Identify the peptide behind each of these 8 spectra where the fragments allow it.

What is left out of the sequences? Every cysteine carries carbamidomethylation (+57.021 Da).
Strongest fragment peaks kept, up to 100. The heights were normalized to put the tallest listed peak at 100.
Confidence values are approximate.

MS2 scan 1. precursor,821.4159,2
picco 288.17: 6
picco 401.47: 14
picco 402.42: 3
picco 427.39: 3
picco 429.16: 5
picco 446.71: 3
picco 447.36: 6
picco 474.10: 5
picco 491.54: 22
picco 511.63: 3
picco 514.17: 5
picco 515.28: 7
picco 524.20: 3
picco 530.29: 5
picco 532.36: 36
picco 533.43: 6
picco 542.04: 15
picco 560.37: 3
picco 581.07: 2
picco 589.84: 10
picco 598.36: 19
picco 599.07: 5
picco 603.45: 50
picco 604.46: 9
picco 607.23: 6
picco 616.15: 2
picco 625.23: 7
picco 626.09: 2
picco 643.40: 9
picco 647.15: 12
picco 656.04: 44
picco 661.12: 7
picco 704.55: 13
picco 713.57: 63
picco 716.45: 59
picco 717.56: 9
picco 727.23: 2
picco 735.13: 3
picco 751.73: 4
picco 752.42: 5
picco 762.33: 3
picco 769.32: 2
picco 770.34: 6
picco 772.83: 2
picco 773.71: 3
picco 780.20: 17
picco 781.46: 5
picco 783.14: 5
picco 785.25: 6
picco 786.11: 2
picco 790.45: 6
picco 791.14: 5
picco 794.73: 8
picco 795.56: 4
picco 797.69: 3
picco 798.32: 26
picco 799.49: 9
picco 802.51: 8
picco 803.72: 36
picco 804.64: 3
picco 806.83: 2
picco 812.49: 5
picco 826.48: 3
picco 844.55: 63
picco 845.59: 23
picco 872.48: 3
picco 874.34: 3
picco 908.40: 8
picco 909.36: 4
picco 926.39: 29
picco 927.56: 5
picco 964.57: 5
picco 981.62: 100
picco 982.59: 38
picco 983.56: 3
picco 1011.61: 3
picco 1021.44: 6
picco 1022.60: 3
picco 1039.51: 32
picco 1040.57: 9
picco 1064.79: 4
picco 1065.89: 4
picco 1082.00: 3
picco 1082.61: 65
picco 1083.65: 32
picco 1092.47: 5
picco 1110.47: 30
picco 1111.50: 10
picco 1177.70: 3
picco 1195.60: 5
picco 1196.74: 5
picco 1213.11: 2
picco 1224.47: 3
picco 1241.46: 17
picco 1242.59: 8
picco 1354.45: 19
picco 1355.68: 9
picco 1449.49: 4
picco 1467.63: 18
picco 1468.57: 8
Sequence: SEDDLTHQLAMIIR, high, 99%
Modified residues: none; Formula: C69H116N20O24S; Theoretical neutral mass: 1640.8192 Da; Backbone bonds with an ion: 12 of 13; Order not shown by the fragments: S1-E2
Interpreted peaks: 981.62 [y8], 1082.61 [y9], 844.55 [y7], 713.57 [y12++], 716.45 [y6], 603.45 [y5], 656.04 [y11++], 982.59 [y8 isotope], 532.36 [y4], 1083.65 [y9 isotope], 1039.51 [b9], 1110.47 [b10], 926.39 [b8], 798.32 [b7], 845.59 [y7 isotope], 491.54 [y8++], 598.36 [y10++], 1467.63 [b13], 1241.46 [b11], 542.04 [y9++], 401.47 [y3], 704.55 [y12-H2O++], 1111.50 [b10 isotope], 1040.57 [b9 isotope], 799.49 [b7 isotope], 604.46 [y5 isotope], 717.56 [y6 isotope], 643.40 [b6-H2O], 1242.59 [b11 isotope], 1468.57 [b13 isotope], 908.40 [b8-H2O], 515.28 [y4-NH3], 288.17 [y2], 533.43 [y4 isotope], 770.34 [a7], 1021.44 [b9-H2O], 1195.60 [y10], 1092.47 [b10-H2O], 927.56 [b8 isotope], 964.57 [y8-NH3], 429.16 [b4-H2O], 812.49 [precursor-H2O++], 1022.60 [b9-H2O isotope], 826.48 [y7-H2O], 1224.47 [b11-NH3], 402.42 [y3 isotope], 1177.70 [y10-H2O]

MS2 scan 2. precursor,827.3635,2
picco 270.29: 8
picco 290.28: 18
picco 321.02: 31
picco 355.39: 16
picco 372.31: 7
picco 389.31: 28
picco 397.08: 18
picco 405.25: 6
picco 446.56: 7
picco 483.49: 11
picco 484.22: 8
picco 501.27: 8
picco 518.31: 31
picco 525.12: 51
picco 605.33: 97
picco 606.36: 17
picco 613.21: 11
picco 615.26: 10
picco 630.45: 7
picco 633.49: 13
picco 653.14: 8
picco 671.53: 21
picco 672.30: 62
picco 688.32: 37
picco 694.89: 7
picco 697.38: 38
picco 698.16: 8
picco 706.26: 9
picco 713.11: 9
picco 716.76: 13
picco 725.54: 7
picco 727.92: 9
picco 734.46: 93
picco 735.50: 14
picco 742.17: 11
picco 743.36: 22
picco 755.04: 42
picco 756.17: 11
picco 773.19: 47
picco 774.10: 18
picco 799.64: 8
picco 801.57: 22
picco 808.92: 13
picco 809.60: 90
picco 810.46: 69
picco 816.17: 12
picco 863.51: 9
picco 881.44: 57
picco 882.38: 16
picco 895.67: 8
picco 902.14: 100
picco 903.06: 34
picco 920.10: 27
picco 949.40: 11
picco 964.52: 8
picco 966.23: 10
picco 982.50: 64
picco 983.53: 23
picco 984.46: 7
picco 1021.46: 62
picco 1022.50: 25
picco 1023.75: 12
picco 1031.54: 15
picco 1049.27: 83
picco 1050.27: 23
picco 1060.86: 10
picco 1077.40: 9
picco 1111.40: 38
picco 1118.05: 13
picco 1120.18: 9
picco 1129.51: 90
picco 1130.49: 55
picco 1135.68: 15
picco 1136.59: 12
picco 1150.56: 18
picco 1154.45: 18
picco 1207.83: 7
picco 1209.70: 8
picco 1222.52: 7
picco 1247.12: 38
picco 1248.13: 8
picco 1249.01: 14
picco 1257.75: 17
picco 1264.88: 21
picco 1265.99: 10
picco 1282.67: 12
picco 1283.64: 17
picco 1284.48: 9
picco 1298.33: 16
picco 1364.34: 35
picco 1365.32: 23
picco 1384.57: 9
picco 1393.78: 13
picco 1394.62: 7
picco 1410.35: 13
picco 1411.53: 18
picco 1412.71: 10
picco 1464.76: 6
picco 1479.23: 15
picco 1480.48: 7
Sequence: [Gln->pyro-Glu]-QGPMQFTFESEVDR, high, 99%
Modified residues: cyclisation to pyroglutamate on the N-terminus; Formula: C72H104N18O25S; Theoretical neutral mass: 1652.7141 Da; Backbone bonds with an ion: 11 of 13; Order not shown by the fragments: Q1-G2, D13-R14
Interpreted peaks: 605.33 [y5], 734.46 [y6], 1129.51 [y9], 1049.27 [b9], 982.50 [y8], 672.30 [b6], 881.44 [y7], 1130.49 [y9 isotope], 525.12 [b5], 773.19 [b7], 518.31 [y4], 389.31 [y3], 1050.27 [b9 isotope], 983.53 [y8 isotope], 743.36 [y12++], 774.10 [b7 isotope], 290.28 [y2], 397.08 [b4], 606.36 [y5 isotope], 1257.75 [y10], 882.38 [y7 isotope], 1031.54 [b9-H2O], 735.50 [y6 isotope], 501.27 [y4-NH3], 372.31 [y3-NH3], 694.89 [y11++]

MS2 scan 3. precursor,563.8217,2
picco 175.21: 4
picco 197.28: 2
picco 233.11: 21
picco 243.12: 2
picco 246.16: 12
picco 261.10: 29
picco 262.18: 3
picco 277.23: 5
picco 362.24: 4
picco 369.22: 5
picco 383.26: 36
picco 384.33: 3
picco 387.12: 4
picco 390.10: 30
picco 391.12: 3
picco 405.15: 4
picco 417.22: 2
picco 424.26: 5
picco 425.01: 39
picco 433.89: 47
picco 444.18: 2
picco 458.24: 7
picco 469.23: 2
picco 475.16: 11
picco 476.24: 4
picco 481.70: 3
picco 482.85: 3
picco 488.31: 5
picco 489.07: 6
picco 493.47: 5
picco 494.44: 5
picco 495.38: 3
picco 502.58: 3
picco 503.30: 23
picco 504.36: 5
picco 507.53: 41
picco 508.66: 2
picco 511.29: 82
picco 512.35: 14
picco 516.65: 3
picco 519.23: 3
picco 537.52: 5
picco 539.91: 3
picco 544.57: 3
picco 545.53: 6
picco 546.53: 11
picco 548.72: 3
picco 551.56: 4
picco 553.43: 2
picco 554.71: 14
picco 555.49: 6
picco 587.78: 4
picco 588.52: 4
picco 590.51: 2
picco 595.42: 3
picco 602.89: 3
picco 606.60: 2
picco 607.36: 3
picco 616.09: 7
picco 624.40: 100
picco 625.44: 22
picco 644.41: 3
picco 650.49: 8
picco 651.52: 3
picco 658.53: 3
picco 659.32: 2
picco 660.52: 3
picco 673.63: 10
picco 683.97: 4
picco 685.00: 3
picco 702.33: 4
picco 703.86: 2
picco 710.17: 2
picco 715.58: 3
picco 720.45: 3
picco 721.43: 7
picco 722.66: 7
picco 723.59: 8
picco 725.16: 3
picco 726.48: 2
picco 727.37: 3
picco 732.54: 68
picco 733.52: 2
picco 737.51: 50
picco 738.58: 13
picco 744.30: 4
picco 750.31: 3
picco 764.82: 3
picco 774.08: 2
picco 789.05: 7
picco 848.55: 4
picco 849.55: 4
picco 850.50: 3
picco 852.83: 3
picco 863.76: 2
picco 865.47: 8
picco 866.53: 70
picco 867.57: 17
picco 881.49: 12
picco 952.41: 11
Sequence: LFEIIQHAR, high, 99%
Modified residues: none; Formula: C52H83N15O13; Theoretical neutral mass: 1125.6295 Da; Backbone bonds with an ion: 8 of 8; Protein match: Fructose/tagatose bisphosphate aldolase (P0603C10.39-1, B9FSL7); Order not shown by the fragments: none
Interpreted peaks: 624.40 [y5], 511.29 [y4], 866.53 [y7], 737.51 [y6], 433.89 [y7++], 507.53 [y8++], 383.26 [y3], 390.10 [b3], 261.10 [b2], 503.30 [b4], 625.44 [y5 isotope], 233.11 [a2], 867.57 [y7 isotope], 512.35 [y4 isotope], 554.71 [precursor-H2O++], 738.58 [y6 isotope], 246.16 [y2], 881.49 [b7], 952.41 [b8], 504.36 [b4 isotope], 175.21 [y1], 362.24 [a3], 384.33 [y3 isotope], 391.12 [b3 isotope], 607.36 [y5-NH3], 727.37 [b6-NH3], 720.45 [y6-NH3], 243.12 [b2-H2O], 726.48 [b6-H2O]

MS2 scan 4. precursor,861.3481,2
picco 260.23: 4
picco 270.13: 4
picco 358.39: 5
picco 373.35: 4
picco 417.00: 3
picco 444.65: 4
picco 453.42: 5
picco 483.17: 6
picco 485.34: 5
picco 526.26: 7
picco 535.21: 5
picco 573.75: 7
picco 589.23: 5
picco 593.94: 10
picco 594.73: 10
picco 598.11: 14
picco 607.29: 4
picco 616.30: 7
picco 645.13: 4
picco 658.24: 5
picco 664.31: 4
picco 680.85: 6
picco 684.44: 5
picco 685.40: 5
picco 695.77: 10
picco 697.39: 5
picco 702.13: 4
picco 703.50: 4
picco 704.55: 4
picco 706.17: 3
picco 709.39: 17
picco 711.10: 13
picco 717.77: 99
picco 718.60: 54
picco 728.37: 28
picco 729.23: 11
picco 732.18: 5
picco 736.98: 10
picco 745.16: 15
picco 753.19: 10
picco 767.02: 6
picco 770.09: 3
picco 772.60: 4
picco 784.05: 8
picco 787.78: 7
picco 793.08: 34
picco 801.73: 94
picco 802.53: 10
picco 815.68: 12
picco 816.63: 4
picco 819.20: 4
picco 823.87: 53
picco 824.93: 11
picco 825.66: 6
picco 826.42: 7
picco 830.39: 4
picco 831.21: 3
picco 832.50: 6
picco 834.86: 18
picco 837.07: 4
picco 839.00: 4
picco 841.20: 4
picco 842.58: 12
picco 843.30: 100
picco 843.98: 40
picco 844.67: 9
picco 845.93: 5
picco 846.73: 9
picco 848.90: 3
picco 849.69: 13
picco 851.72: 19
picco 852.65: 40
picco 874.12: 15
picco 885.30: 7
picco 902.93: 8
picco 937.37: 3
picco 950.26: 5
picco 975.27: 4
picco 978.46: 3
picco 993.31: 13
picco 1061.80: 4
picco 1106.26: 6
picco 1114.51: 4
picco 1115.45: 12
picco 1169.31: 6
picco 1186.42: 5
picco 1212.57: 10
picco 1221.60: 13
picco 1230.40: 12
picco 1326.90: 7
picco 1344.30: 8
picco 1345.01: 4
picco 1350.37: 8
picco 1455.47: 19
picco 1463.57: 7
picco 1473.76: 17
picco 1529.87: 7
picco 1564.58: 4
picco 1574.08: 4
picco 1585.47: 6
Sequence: EEIEDIRDDDNEET, high, 99%
Modified residues: none; Formula: C67H104N18O35; Theoretical neutral mass: 1720.6911 Da; Backbone bonds with an ion: 10 of 13; Order not shown by the fragments: N11-E12
Interpreted peaks: 801.73 [b13++], 852.65 [precursor-H2O++], 1455.47 [b12-H2O], 1473.76 [b12], 598.11 [b5-H2O], 711.10 [b6-H2O], 1221.60 [y10], 993.31 [y8], 1230.40 [b10], 1115.45 [b9], 1212.57 [b10-H2O], 1350.37 [y11], 1463.57 [y12], 616.30 [b5], 885.30 [b7], 483.17 [b4-H2O], 589.23 [y5-H2O], 819.20 [y7-H2O], 607.29 [y5], 975.27 [y8-H2O]

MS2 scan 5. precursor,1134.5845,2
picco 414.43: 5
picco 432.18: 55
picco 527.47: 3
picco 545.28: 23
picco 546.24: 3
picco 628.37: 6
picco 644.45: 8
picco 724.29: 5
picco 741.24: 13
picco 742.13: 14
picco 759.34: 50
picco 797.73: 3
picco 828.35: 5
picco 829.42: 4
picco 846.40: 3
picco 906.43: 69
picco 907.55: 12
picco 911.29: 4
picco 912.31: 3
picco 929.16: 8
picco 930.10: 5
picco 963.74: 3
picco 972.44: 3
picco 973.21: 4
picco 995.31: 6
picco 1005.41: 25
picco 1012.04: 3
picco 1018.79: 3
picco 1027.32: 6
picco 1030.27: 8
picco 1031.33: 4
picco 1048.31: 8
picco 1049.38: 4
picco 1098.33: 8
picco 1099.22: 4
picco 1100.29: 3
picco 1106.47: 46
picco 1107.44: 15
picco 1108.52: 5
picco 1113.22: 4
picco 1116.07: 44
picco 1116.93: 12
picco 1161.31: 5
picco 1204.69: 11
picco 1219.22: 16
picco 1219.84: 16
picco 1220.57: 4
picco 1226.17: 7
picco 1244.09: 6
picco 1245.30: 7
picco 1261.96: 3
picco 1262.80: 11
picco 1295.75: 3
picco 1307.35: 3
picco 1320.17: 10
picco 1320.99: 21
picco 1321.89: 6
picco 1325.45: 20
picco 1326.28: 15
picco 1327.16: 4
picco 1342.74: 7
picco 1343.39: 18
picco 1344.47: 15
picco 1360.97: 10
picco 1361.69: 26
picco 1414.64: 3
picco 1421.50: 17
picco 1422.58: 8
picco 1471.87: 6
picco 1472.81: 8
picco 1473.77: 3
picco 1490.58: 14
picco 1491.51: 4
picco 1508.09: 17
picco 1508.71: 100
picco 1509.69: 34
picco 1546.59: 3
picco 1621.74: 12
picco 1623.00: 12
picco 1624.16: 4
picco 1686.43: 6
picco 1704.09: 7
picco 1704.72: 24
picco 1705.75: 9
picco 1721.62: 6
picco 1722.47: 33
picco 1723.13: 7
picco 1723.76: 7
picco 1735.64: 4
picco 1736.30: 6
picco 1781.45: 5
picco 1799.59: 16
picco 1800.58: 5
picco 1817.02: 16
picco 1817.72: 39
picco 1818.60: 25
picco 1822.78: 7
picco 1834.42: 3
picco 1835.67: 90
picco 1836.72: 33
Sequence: unidentified

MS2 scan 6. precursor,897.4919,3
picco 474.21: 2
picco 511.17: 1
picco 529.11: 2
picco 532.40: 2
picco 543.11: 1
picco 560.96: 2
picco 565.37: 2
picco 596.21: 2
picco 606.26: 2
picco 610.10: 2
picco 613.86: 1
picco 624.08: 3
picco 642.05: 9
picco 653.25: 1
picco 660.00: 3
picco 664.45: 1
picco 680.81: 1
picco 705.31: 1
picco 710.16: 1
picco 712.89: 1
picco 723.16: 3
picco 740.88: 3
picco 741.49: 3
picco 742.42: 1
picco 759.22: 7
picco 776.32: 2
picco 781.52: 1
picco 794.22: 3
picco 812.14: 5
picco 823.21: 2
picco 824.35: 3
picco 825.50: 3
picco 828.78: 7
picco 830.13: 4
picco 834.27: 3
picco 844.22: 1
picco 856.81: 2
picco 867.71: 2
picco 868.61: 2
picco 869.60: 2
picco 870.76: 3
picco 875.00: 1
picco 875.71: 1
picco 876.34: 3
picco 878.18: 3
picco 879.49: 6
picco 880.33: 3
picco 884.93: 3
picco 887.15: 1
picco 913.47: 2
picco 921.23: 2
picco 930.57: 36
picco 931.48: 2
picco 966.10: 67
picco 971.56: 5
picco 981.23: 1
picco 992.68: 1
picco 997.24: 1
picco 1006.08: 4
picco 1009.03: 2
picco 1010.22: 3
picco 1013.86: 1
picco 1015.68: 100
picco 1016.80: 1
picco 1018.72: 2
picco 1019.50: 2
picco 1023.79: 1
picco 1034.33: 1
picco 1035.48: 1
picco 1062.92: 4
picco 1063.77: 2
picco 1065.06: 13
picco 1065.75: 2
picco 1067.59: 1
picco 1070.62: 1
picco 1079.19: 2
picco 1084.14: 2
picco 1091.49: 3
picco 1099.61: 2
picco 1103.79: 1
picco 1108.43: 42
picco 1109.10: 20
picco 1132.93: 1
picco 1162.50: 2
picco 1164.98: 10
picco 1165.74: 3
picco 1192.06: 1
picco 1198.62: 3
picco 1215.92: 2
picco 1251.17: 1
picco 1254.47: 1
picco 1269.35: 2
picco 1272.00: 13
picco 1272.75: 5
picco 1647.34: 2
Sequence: unknown

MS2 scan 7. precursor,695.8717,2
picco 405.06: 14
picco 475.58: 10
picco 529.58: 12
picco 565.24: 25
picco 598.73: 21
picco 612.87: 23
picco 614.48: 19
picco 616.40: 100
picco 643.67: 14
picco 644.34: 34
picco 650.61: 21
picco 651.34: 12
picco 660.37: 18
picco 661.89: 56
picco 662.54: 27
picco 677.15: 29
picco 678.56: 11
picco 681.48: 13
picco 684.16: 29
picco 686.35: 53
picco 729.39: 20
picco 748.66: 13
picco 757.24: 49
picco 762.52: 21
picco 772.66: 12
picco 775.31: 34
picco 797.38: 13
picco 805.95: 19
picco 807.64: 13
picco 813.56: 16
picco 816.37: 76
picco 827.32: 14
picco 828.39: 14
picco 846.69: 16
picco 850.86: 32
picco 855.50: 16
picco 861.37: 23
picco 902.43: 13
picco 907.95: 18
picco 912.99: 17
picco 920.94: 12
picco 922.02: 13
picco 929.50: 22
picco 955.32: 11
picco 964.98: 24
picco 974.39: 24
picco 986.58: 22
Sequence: AVSFGISIPDWAK, fairly high, 95%
Modified residues: none; Formula: C66H99N15O18; Theoretical neutral mass: 1389.7293 Da; Backbone bonds with an ion: 6 of 12; Order not shown by the fragments: V2-F4, P9-K13
Interpreted peaks: 616.40 [y5], 816.37 [y7], 644.34 [b7-H2O], 775.31 [b8], 662.54 [b7], 929.50 [y8], 986.58 [y9], 729.39 [y6], 660.37 [y12++], 405.06 [b4]

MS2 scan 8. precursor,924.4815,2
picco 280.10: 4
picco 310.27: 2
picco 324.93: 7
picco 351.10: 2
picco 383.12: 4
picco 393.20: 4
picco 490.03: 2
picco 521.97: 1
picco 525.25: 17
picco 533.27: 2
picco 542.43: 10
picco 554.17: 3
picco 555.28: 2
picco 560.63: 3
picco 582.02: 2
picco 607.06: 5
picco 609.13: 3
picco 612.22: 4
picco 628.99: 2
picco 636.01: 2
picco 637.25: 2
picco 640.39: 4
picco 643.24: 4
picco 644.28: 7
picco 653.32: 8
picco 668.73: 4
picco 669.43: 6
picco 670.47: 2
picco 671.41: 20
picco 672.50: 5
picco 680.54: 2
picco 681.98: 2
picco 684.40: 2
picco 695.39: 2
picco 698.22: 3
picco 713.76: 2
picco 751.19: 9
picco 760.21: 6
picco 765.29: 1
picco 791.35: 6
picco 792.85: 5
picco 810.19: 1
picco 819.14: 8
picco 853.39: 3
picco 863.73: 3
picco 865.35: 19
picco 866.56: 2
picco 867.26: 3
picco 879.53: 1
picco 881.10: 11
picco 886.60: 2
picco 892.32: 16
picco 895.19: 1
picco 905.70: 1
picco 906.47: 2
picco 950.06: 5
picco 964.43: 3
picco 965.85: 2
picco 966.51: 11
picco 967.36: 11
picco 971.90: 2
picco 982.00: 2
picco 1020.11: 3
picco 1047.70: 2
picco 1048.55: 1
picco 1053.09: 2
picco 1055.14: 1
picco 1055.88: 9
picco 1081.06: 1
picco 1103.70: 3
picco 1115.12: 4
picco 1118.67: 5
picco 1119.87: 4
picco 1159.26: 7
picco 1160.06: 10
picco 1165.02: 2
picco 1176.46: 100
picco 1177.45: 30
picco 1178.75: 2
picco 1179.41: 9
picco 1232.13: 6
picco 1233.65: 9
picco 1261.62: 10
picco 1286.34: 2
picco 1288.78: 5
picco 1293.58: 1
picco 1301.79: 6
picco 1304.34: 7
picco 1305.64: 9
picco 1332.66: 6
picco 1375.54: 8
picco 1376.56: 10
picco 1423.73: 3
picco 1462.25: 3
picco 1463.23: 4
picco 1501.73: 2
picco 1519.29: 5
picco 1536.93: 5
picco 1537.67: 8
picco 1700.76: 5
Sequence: no confident match

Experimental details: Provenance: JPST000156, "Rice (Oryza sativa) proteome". The sample under study is from Oryza sativa. The proteins underwent trypsin digestion. The data come from LTQ Orbitrap. MS2 resolution: low (0.5 m/z tolerance).